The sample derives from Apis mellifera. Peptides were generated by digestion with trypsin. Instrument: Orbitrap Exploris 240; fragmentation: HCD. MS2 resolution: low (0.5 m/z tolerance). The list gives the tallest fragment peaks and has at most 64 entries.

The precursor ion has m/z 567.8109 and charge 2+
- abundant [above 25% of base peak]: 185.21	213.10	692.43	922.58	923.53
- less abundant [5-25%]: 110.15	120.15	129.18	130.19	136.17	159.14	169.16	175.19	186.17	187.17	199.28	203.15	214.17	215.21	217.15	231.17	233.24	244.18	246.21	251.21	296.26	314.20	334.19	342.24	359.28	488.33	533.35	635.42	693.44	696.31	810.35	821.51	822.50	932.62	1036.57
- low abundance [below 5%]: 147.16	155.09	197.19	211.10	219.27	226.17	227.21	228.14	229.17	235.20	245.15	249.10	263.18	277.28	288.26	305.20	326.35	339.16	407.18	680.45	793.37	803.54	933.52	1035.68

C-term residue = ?
Arginine, R.

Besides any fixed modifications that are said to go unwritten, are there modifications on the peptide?
The answer is no.

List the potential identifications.
VLTEGFELAR, probability 0.99

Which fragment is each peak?
120.15 (Imm-F), 175.19 (y1), 185.21 (a2), 213.10 (b2), 229.17 (y2-NH3), 246.21 (y2), 296.26 (b3-H2O), 314.20 (b3), 342.24 (y3-NH3), 359.28 (y3), 488.33 (y4), 635.42 (y5), 692.43 (y6), 693.44 (y6 isotope), 803.54 (y7-H2O), 821.51 (y7), 822.50 (y7 isotope), 922.58 (y8), 1035.68 (y9)

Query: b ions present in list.
b2 and b3.

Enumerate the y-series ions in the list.
y1, y2, y3, y4, y5, y6, y7, y8 and y9.